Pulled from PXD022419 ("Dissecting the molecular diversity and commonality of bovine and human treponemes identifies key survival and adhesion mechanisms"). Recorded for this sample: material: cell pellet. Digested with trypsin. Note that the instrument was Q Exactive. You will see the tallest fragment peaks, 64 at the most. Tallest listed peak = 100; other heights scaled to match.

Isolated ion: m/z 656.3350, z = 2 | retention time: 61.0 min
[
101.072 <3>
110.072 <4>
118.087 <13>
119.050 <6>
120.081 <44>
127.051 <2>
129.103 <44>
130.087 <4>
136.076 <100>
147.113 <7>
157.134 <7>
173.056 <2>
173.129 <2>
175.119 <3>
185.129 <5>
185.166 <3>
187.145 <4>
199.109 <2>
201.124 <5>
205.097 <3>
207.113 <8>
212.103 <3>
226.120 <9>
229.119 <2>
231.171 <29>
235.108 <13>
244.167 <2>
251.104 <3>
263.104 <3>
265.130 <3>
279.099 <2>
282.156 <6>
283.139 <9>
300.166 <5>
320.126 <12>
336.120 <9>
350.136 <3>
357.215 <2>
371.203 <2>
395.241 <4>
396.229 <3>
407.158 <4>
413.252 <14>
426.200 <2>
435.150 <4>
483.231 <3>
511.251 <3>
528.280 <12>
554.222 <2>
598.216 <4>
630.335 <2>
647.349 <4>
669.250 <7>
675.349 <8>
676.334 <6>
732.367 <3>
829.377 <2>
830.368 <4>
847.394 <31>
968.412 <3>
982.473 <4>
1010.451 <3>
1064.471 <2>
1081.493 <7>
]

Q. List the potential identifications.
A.
- GNKIDFGDYALV	99%

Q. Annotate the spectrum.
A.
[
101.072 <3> [n/a]
110.072 <4> [n/a]
118.087 <13> [y1]
119.050 <6> [n/a]
120.081 <44> [imm(F)]
127.051 <2> [n/a]
129.103 <44> [n/a]
130.087 <4> [n/a]
136.076 <100> [imm(Y)]
147.113 <7> [n/a]
157.134 <7> [int. AL-CO]
173.056 <2> [int. GD]
173.129 <2> [n/a]
175.119 <3> [n/a]
185.129 <5> [int. AL]
185.166 <3> [n/a]
187.145 <4> [n/a]
199.109 <2> [n/a]
201.124 <5> [int. ID-CO]
205.097 <3> [int. FG]
207.113 <8> [int. YA-CO]
212.103 <3> [n/a]
226.120 <9> [n/a]
229.119 <2> [int. ID]
231.171 <29> [y2]
235.108 <13> [int. YA]
244.167 <2> [n/a]
251.104 <3> [int. DY-CO]
263.104 <3> [int. DF]
265.130 <3> [n/a]
279.099 <2> [int. DY]
282.156 <6> [b3-H2O]
283.139 <9> [b3-NH3]
300.166 <5> [b3]
320.126 <12> [int. DFG]
336.120 <9> [int. GDY]
350.136 <3> [int. DYA]
357.215 <2> [int. KID]
371.203 <2> [n/a]
395.241 <4> [b4-H2O]
396.229 <3> [b4-NH3]
407.158 <4> [int. GDYA]
413.252 <14> [b4]
426.200 <2> [n/a]
435.150 <4> [int. DFGD]
483.231 <3> [n/a]
511.251 <3> [b5-NH3]
528.280 <12> [b5]
554.222 <2> [n/a]
598.216 <4> [n/a]
630.335 <2> [n/a]
647.349 <4> [a6]
669.250 <7> [n/a]
675.349 <8> [b6]
676.334 <6> [n/a]
732.367 <3> [b7]
829.377 <2> [b8-H2O]
830.368 <4> [b8-NH3]
847.394 <31> [b8]
968.412 <3> [n/a]
982.473 <4> [n/a]
1010.451 <3> [b9]
1064.471 <2> [b10-NH3]
1081.493 <7> [b10]
]

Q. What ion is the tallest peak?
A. The ion imm(Y) accounts for m/z 136.076: the immonium ion of tyrosine.

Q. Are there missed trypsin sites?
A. No cut occurred after K3, so the count is 1.